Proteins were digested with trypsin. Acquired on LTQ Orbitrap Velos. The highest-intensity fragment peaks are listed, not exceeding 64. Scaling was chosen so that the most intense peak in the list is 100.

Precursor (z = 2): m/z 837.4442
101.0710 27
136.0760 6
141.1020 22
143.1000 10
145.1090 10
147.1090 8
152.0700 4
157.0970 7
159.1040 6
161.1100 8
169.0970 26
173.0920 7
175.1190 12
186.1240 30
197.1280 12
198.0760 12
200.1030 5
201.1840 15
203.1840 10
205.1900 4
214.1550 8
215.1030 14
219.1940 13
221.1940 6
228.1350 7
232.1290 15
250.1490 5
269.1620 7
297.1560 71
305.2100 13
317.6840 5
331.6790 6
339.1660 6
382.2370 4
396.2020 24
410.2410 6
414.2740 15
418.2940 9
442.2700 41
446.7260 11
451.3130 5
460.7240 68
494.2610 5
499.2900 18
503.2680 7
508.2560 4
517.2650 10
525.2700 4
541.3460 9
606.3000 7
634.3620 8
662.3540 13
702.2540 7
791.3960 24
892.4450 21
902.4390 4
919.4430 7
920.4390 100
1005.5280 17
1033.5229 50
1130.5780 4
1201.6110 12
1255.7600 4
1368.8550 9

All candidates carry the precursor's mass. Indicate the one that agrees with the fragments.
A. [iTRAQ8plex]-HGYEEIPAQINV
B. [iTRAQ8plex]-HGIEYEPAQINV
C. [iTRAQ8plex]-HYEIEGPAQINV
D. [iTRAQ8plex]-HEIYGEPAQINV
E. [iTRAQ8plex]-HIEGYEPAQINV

A ([iTRAQ8plex]-HGYEEIPAQINV). Counting the matched b and y ions gives 10 for A, 7 for B, 6 for C, 6 for D and 6 for E.

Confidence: secure
Peaks accounted for:
232.1290: y2
442.2700: b1
499.2900: b2
662.3540: b3
791.3960: b4
920.4390: b5
1033.5229: b6
517.2650: b6^2
1130.5780: b7
1201.6110: b8
215.1030: y2-17
508.2560: b6-18^2
414.2740: a1
634.3620: a3
892.4450: a5
1005.5280: a6
297.1560: int PAQ
410.2410: int IPAQ
101.0710: Imm-Q
136.0760: Imm-Y
305.2100: whole tag